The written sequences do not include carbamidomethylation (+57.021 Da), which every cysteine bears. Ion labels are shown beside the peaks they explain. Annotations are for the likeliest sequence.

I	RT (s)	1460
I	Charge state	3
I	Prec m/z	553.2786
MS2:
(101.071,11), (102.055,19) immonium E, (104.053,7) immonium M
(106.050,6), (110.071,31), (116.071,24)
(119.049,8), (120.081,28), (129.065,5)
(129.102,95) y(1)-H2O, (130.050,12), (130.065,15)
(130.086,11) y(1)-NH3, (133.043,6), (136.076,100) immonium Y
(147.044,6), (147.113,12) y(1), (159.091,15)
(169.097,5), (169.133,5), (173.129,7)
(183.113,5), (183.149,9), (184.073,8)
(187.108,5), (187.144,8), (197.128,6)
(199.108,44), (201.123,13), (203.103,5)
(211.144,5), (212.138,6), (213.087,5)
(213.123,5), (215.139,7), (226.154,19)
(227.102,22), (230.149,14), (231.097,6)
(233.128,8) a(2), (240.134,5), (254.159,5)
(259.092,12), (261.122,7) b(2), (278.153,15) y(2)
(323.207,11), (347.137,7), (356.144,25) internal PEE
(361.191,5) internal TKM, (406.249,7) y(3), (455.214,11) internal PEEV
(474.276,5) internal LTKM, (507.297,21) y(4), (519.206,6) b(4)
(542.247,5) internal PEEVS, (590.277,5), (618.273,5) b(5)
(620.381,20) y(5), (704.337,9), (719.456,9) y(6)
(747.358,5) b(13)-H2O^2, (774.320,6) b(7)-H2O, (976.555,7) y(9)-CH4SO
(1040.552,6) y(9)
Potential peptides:
1. YPEEVSSM[+15.9949]VLTKMK	confident, 99%
Modifications: oxidation on M8; Chemical formula: C72H120N16O24S2; Theoretical neutral mass: 1656.8103 Da; Share of listed intensity explained: 49%; Backbone bonds with an ion: 9 of 13; Organism: Homo sapiens; Observed mass: 1656.814 Da

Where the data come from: Sample organism: Homo sapiens. Conditions of this sample: strain: EBV-transformed B-lymphoblastoid cell line; material: cells; medium: RPMI with 10% fetal calf serum; extract: HLA-DQ bound peptides, anti-DQ affinity purification and acid elution; method: nano-LC C18, Q Exactive data-dependent acquisition, positive mode. For these spectra the fragmentation method was HCD.